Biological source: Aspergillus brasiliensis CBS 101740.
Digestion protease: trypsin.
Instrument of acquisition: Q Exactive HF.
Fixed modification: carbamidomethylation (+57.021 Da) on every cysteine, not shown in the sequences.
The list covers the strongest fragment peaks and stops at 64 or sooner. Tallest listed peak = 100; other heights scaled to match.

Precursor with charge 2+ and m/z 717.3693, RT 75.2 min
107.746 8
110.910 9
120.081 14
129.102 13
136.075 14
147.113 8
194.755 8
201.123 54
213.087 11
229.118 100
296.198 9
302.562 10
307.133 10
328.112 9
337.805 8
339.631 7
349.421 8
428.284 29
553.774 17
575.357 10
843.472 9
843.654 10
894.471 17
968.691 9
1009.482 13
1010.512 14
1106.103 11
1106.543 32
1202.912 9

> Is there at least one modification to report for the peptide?
No reportable modification.

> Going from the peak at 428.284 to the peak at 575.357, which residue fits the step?
The gap comes to 147.073. The residue that fits is phenylalanine (F), residue mass 147.068.

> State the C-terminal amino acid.
It is lysine (K).

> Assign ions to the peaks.
imm. F = 120.08, y1-H2O = 129.10, y1 = 147.11, a2 = 201.12, int PD = 213.09, b2 = 229.12, int PDD = 328.11, y4 = 428.28, y10 2+ = 553.77, y5 = 575.36, y8 = 894.47, y9 = 1009.48, y10 = 1106.54

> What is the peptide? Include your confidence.
VEVPDDGFFPALK
Confidence in the match: almost certain, 99%